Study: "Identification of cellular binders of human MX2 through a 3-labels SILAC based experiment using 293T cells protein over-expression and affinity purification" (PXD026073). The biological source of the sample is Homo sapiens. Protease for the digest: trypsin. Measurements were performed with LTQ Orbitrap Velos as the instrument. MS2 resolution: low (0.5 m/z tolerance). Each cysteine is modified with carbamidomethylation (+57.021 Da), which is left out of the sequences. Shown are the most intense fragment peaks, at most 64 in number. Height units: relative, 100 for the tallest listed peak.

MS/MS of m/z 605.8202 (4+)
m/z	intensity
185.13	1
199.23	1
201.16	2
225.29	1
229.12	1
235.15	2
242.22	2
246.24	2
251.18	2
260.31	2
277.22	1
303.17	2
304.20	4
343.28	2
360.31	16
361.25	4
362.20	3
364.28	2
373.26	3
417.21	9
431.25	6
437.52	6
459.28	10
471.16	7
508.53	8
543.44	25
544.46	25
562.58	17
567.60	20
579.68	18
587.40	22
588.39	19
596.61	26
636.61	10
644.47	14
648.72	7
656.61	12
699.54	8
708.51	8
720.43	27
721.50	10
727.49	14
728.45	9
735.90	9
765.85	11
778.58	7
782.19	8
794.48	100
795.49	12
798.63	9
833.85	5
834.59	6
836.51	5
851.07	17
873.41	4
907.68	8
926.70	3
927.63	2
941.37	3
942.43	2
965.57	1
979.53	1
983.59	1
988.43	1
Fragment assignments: b5++ at 304.20 | b7++ at 417.21 | y3-H2O at 459.28 | b10++ at 567.60 | y10++ at 644.47 | y11-H2O++ at 699.54 | y11++ at 708.51 | b6 at 720.43 | b6 iso1 at 721.50 | y5 at 727.49 | y12++ at 765.85 | y13++ at 794.48 | y14++ at 851.07 | b8-NH3 at 873.41
Shortlist:
- HIEVQILGDQYGNILHLYER[Label:13C(6)15N(4)]	very high, 99%
Modifications: a heavy SILAC label on R20
Molecular formula: C103[13C]6H168N26[15N]4O32
Matched intensity: 43%
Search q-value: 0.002
Protein's organism: Homo sapiens
Measured neutral mass: 2419.252 Da